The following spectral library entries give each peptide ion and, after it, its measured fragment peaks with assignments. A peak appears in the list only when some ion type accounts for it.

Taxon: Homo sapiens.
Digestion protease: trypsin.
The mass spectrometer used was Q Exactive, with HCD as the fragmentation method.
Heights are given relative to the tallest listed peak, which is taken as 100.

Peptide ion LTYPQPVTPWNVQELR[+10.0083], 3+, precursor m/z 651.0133
1348.709  9.2 "y11"
1152.599  20.5 "y9"
1051.552  59.2 "y8"
1034.532  8.2 "y8-NH3"
954.498  27.9 "y7"
768.421  65.1 "y6"
751.394  8.4 "y6-NH3"
654.379  28.9 "y5"
603.312  21.9 "b5"
585.297  7.3 "b5-H2O"
555.311  49.0 "y4"
526.281  18.0 "y8++"
523.287  10.4 "PQPVT internal"
517.767  5.8 "y8-NH3++"
497.250  6.7 "PWNV internal"
427.253  13.2 "y3"
422.238  19.9 "PQPV internal"
398.181  15.9 "PWN internal"
389.180  11.8 "YPQ internal"
360.191  16.2 "b3-H2O"
298.210  37.9 "y2"
298.175  30.2 "PVT internal"
284.138  28.7 "PW internal"
280.162  14.4 "PVT-H2O internal"
256.144  27.7 "PW-CO internal"
226.118  100.0 "PQ internal"
215.138  22.2 "b2"
201.123  8.9 "VT internal"
199.107  6.7 "TP internal"
198.123  13.4 "PQ-CO internal"
197.128  35.9 "b2-H2O"
187.143  20.2 "a2"
185.127  27.0 "y1"
171.112  9.5 "TP-CO internal"
159.091  30.6 "Imm-W"
136.075  78.5 "Imm-Y"
102.055  11.6 "Imm-E"
101.071  18.7 "Imm-Q"
Confidence in the match: 0.99

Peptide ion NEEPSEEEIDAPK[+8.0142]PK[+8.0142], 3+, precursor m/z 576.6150
1258.643  12.8 "y11"
1171.613  6.4 "y10"
1042.572  12.1 "y9"
913.528  16.3 "y8"
784.487  20.8 "y7"
678.352  19.3 "y12++"
671.403  47.6 "y6"
572.218  18.5 "PSEEE internal"
556.377  39.8 "y5"
485.340  43.8 "y4"
443.176  15.8 "EEPS internal"
388.289  8.6 "y3"
373.134  26.1 "b3"
356.107  8.4 "b3-NH3"
346.123  8.1 "SEE internal"
328.114  6.4 "SEE-H2O internal"
314.134  11.6 "EPS internal"
305.205  11.9 "APK[+8.0142] internal"
296.123  16.8 "EPS-H2O internal"
259.092  19.8 "EE internal"
252.179  76.4 "y2"
244.092  54.2 "b2"
241.081  15.1 "EE-H2O internal"
234.169  100.0 "y2-H2O"
231.097  8.4 "EE-CO internal"
229.118  6.0 "ID internal"
227.066  17.0 "b2-NH3"
226.082  25.4 "b2-H2O"
217.081  20.2 "SE internal"
216.097  40.4 "a2"
199.071  23.1 "SE-H2O internal"
189.087  6.3 "SE-CO internal"
185.092  16.4 "PS internal"
169.097  8.5 "AP internal"
167.081  8.9 "PS-H2O internal"
157.097  14.4 "PS-CO internal"
155.127  11.0 "y1"
137.116  48.0 "y1-H2O"
102.055  77.4 "Imm-E"
Confidence in the match: 0.99

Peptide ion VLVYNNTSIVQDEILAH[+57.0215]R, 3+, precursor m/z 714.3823
1337.717  13.8 "y11"
1250.687  10.2 "y10"
1137.596  31.2 "y9"
1038.532  21.3 "y8"
553.321  15.8 "y4"
440.236  21.1 "y3"
369.200  17.4 "y2"
312.228  10.8 "b3"
213.159  89.0 "b2"
185.164  100.0 "a2"
175.118  28.5 "y1"
136.075  71.5 "Imm-Y"
110.071  30.6 "Imm-H"
102.055  14.9 "Imm-E"
101.071  18.6 "Imm-Q"
Confidence in the match: 0.90

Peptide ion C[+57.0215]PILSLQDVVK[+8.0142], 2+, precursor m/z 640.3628
1022.630  16.7 "y9"
927.454  6.8 "b8"
909.558  42.8 "y8"
796.462  48.1 "y7"
709.433  13.6 "y6"
631.353  7.0 "p-H2O++"
596.350  10.5 "y5"
484.258  11.4 "b4"
468.288  8.5 "y4"
444.211  10.9 "SLQD internal"
371.174  100.0 "b3"
353.263  12.5 "y3"
353.164  7.3 "b3-H2O"
324.227  6.7 "PIL internal"
258.091  16.8 "b2"
254.195  17.3 "y2"
230.095  11.9 "a2"
155.127  29.4 "y1"
137.116  17.6 "y1-H2O"
133.043  42.4 "a1"
101.071  13.2 "Imm-Q"
Confidence in the match: 0.99